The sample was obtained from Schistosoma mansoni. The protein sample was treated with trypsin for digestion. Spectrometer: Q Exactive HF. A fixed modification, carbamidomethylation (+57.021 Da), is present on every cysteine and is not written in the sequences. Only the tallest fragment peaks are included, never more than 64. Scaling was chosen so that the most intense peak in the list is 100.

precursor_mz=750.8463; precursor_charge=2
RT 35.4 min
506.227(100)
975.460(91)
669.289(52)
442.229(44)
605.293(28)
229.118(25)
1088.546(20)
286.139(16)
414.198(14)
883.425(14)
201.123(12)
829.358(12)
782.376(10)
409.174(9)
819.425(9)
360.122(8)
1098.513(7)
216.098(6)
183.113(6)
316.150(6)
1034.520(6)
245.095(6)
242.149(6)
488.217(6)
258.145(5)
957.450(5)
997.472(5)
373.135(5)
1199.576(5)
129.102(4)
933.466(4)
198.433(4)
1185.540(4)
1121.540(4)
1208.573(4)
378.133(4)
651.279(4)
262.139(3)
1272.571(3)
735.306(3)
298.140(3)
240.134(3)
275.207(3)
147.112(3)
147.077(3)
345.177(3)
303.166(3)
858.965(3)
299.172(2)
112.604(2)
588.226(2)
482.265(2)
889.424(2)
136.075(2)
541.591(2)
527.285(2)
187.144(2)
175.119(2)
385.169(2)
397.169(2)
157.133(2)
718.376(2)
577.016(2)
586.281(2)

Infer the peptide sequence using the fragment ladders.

Since the precursor at m/z 750.8463 has charge 2+, its neutral mass is 1499.678 Da.

The y ladder begins at 19.018 (water plus a proton) and is read from the C-terminus:
y1 147.112: +128.094 = K
y2 262.139: +115.027 = D
y3 409.174: +147.035 = M(+15.99)
y4 506.227: +97.053 = P
y5 669.289: +163.062 = Y
y6 782.376: +113.087 = L/I
y7 883.425: +101.049 = T
y8 997.472: +114.047 = N
y9 1098.513: +101.041 = T
y10 1185.540: +87.027 = S
y11 1272.571: +87.031 = S
What is left from the last y ion to MH+: 228.11 = a gap that could be D + L/I, or E + V

b ions in order from the N-terminus, measured from a proton (1.007):
b2 229.118: +228.111 = a gap that could be D + L/I, or E + V, or M + P
b3 316.150: +87.032 = S

These singly charged ions give only part of the sequence: (228.111 Da)SSTNTLYPM(ox)DK. L stands for leucine or isoleucine, which have the same mass.

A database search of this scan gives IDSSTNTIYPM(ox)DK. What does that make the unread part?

The gap of 228.111 is ID, calculated 228.111.
The whole peptide comes to 1499.681 Da, against 1499.678 measured.

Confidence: confident, 99%
Fragment ions: y1-H2O+ (129.102) | immonium Y (136.075) | y1+ (147.112) | a2+ (201.123) | int(TN) (216.098) | b2+ (229.118) | int(PM(ox)) (245.095) | y2+ (262.139) | b3-H2O+ (298.140) | b3+ (316.150) | y3-CH4SO+ (345.177) | int(PM(ox)D) (360.122) | b4-H2O+ (385.169) | y3+ (409.174) | y4-CH4SO+ (442.229) | y4-H2O+ (488.217) | y4+ (506.227) | y5-CH4SO+ (605.293) | y5-H2O+ (651.279) | y5+ (669.289) | y6-CH4SO+ (718.376) | y6+ (782.376) | y7-CH4SO+ (819.425) | y7+ (883.425) | y8-CH4SO+ (933.466) | y8+ (997.472) | y9-CH4SO+ (1034.520) | y9+ (1098.513) | y10-CH4SO+ (1121.540) | y10+ (1185.540) | y11-CH4SO+ (1208.573) | y11+ (1272.571)
Further peaks fit a co-eluting peptide: DGLQLPESEEEKK/2 at m/z 751.37, with y2+ (275.207) | b3+ (286.139) | b4+ (414.198) | b5+ (527.285) | y8+ (975.460) | y9+ (1088.546)